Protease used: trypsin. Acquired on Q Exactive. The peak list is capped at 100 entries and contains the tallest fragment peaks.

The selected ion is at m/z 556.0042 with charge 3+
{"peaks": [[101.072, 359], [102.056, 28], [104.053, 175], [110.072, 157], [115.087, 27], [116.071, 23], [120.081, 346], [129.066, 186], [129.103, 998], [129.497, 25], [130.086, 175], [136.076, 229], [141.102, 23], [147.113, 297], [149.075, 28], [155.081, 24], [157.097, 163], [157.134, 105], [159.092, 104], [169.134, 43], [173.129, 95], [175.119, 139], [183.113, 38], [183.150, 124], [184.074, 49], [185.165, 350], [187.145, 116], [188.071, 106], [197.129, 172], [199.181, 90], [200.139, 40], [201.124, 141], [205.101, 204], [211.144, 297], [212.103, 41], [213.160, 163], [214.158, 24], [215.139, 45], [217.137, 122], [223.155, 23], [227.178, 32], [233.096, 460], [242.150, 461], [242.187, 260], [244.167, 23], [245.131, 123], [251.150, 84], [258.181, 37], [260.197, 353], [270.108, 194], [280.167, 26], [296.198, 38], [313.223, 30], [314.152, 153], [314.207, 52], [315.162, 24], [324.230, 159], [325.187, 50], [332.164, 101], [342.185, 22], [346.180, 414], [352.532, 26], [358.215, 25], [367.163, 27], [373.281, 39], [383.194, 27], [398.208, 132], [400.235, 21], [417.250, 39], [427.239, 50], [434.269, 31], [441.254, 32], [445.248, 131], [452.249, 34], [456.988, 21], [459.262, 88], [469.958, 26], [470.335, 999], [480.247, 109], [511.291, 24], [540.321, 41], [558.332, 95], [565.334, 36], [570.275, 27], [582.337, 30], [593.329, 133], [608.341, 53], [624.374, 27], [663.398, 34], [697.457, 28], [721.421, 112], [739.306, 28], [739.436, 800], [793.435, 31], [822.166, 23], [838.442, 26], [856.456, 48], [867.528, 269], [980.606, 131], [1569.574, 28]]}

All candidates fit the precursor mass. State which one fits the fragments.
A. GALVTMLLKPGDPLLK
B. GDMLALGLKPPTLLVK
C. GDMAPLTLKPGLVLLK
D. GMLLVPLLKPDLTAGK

Final answer: A, GALVTMLLKPGDPLLK.

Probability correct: 99%
Identified fragments: 470.335 (y4) | 129.103 (y1-H2O) | 739.436 (y7) | 242.150 (b3) | 346.180 (internal TML) | 101.072 (a2) | 260.197 (y2) | 147.113 (y1) | 867.528 (y8) | 242.187 (y2-H2O) | 270.108 (internal PGD) | 129.066 (b2) | 104.053 (imm(M)) | 130.086 (y1-NH3) | 324.230 (internal PLL) | 314.152 (internal VTM-H2O) | 593.329 (internal PGDPLL) | 445.248 (internal LVTM) | 980.606 (y9) | 187.145 (y3^2) | 721.421 (y7-H2O) | 480.247 (internal PGDPL) | 332.164 (internal VTM) | 459.262 (internal TMLL) | 314.207 (internal LVT) | 373.281 (y3) | 296.198 (internal LVT-H2O) | 663.398 (y12^2) | 434.269 (y8^2) | 624.374 (y6-H2O) | 367.163 (internal PGDP) | 383.194 (internal GDPL) | 358.215 (internal MLL) | 214.158 (a3)